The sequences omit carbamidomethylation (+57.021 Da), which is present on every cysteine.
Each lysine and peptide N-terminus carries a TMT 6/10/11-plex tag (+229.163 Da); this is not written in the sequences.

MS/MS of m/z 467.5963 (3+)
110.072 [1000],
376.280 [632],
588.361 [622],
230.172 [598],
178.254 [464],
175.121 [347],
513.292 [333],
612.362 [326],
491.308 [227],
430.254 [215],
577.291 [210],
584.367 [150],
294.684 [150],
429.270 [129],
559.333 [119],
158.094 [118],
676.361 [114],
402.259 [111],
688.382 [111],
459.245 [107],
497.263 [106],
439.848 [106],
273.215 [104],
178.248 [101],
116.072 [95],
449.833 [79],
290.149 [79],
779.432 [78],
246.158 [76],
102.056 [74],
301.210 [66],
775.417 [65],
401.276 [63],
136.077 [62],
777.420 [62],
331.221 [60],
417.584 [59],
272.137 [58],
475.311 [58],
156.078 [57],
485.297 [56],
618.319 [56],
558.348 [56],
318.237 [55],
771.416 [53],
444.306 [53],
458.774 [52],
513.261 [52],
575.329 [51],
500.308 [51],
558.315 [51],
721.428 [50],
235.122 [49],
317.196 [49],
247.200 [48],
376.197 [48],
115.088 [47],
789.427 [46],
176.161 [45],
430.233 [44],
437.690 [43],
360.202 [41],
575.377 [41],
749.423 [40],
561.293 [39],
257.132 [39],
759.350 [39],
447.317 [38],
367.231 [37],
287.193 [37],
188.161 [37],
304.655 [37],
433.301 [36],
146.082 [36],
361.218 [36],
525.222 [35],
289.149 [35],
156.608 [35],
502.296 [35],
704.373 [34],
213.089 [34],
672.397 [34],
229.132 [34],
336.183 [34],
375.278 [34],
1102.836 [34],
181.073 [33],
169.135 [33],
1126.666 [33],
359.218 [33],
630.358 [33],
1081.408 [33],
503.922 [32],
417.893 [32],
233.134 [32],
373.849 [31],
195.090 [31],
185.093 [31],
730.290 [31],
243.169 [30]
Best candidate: AEM[+15.9949]VHPDK, 99%
Mods: oxidation on M3; Monoisotopic mass: 1399.7535 Da; Precursor mass error: +9.7 ppm; Bonds covered: 7 of 7; Taxon: Desulfitobacterium hafniense; Precursor neutral mass: 1399.767 Da; Cleavage: one end was not made by the enzyme
Assignments: 376.280 is y1; 491.308 is y2; 246.158 is y2^2+; 588.361 is y3; 294.684 is y3^2+; 301.210 is b1; 430.254 is b2; 577.291 is b3; 676.361 is b4; 513.292 is b3-CH4SO; 612.362 is b4-CH4SO; 749.423 is b5-CH4SO; 273.215 is a1; 402.259 is a2; 102.056 is imm E; 110.072 is imm H; 230.172 is tag ion

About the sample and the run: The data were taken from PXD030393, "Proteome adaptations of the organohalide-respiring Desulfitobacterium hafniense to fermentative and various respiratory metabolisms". In terms of species, the sample is from Desulfitobacterium hafniense DCB-2. Sample conditions: strain: DCB-2; material: cells; extract: OFF-Gel peptide fraction; fraction: 05. Digested with trypsin. For these measurements the instrument was Orbitrap Fusion Lumos and fragmentation was done by HCD.